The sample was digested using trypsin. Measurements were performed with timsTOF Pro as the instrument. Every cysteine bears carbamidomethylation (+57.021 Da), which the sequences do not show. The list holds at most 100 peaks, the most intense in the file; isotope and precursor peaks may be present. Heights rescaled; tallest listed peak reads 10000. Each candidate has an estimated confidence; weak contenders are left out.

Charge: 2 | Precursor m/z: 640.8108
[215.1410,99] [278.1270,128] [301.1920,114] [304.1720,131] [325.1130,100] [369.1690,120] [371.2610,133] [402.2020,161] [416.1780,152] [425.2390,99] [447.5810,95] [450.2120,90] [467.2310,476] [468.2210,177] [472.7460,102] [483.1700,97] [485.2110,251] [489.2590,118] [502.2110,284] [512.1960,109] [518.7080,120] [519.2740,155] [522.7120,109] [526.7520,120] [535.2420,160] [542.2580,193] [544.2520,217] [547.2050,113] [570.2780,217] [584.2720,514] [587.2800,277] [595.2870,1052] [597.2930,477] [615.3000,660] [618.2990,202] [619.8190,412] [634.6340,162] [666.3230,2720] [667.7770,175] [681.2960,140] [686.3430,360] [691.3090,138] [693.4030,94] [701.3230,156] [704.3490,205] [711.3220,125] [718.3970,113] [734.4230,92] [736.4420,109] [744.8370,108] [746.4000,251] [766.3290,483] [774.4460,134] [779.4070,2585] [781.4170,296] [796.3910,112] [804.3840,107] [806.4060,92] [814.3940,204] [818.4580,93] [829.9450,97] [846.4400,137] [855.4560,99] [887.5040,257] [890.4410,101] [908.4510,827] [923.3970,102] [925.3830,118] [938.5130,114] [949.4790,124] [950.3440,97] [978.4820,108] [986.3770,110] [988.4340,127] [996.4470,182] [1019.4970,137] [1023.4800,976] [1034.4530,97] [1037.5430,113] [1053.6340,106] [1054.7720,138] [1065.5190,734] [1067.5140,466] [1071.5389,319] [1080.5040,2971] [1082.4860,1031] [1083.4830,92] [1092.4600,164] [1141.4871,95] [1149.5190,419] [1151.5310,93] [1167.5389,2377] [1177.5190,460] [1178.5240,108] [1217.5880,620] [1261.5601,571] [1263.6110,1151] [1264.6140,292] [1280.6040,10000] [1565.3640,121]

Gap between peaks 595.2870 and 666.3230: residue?
That is a gap of 71.0360, so it matches alanine (A) (residue mass 71.0371).

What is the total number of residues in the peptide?
It contains 11 residues.

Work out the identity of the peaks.
467.2310 y3 | 595.2870 y4 | 666.3230 y5 | 779.4070 y6 | 908.4510 y7 | 1023.4800 y8 | 1080.5040 y9 | 1167.5389 y10 | 584.2720 y10++ | 502.2110 b5 | 615.3000 b6 | 686.3430 b7 | 814.3940 b8 | 890.4410 y7-H2O | 1149.5190 y10-H2O | 597.2930 b6-H2O | 796.3910 b8-H2O

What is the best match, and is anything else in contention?
1. LSGDELAQYER	confident

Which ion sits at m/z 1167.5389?
Identity of m/z 1167.5389: y10 - the last 10 residues (SGDELAQYER), charge 1+.

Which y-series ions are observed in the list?
y3, y4, y5, y6, y7, y8, y9 and y10.